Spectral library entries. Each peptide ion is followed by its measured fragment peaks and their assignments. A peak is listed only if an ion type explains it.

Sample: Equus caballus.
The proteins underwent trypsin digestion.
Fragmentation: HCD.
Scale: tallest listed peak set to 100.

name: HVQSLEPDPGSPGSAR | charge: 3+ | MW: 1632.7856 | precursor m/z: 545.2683
- [155.082,34] "internal PG"
- [158.092,10] "y1-NH3"
- [159.077,7] "internal SA"
- [175.119,53] "y1"
- [209.140,32] "a2"
- [213.086,56] "internal PD"
- [237.135,19] "b2"
- [242.114,16] "internal PGS"
- [244.135,19] "y5++"
- [278.646,12] "y6-H2O++"
- [347.183,20] "b3-H2O"
- [364.687,31] "y8++"
- [390.211,15] "y4"
- [452.224,11] "b4"
- [487.262,78] "y5"
- [631.315,41] "y7"
- [694.355,19] "b6"
- [728.366,100] "y8"
ID confidence: 0.99

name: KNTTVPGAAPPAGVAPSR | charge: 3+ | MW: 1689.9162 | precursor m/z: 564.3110
- [141.102,39] "internal AP-CO"
- [155.081,9] "internal PG"
- [158.092,8] "y1-NH3"
- [169.098,31] "internal AP"
- [173.129,11] "internal TV-CO"
- [175.119,78] "y1"
- [183.113,7] "internal TV-H2O"
- [185.092,7] "internal PS"
- [201.124,8] "internal TV"
- [226.119,47] "b2-NH3"
- [297.156,14] "internal PGAA"
- [323.169,7] "internal PPAG"
- [359.203,12] "y3"
- [377.715,32] "y8++"
- [426.240,92] "y9++"
- [430.241,14] "y4"
- [544.308,9] "b5"
- [586.331,39] "y6"
- [657.367,41] "y7"
- [754.420,100] "y8"
- [769.419,10] "b8"
- [840.455,13] "b9"
- [851.477,32] "y9"
ID confidence: 0.99

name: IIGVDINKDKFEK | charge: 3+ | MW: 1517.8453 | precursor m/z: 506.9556
- [147.113,41] "y1"
- [199.181,100] "a2"
- [227.176,13] "b2"
- [258.145,25] "y2-H2O"
- [272.124,52] "internal GVD"
- [276.156,12] "y2"
- [423.226,21] "y3"
- [551.319,17] "y4"
- [618.332,14] "y10++"
- [646.849,21] "y11++"
- [666.348,20] "y5"
- [794.445,12] "y6"
- [891.459,13] "y7-NH3"
- [908.484,40] "y7"
ID confidence: 0.99